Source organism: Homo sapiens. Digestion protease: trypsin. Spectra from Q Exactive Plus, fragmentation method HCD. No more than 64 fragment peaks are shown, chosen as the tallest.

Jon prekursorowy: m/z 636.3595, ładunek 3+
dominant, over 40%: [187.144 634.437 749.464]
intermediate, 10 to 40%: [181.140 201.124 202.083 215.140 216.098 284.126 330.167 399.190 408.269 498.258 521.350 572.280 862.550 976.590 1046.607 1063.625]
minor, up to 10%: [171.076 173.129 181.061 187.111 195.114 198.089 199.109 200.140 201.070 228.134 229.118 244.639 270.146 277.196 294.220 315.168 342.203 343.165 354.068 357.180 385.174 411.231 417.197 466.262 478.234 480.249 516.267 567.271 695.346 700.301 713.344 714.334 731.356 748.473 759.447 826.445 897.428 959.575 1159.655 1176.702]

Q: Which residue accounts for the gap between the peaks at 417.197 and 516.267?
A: gap=99.070; residue=valine (V); residue mass=99.068

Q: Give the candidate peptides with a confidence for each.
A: TLDSVSQISNIDLLNLR[+6.0201], probability 99%

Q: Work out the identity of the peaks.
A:
181.14  y1
294.22  y2
408.27  y3
521.35  y4
634.44  y5
749.46  y6
862.55  y7
976.59  y8
1063.63  y9
1176.70  y10
215.14  b2
330.17  b3
417.20  b4
516.27  b5
731.36  b7
277.20  y2-NH3
959.58  y8-NH3
1046.61  y9-NH3
399.19  b4-H2O
498.26  b5-H2O
713.34  b7-H2O
714.33  b7-NH3
826.45  b8-H2O
187.14  a2
173.13  internal IS-CO
198.09  internal SQ-H2O
200.14  internal NI-CO
201.12  internal IS
202.08  internal SN
216.10  internal SQ
228.13  internal NI
229.12  internal LD
315.17  internal VSQ
342.20  internal IDL

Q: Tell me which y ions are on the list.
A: y1, y2, y3, y4, y5, y6, y7, y8, y9 and y10.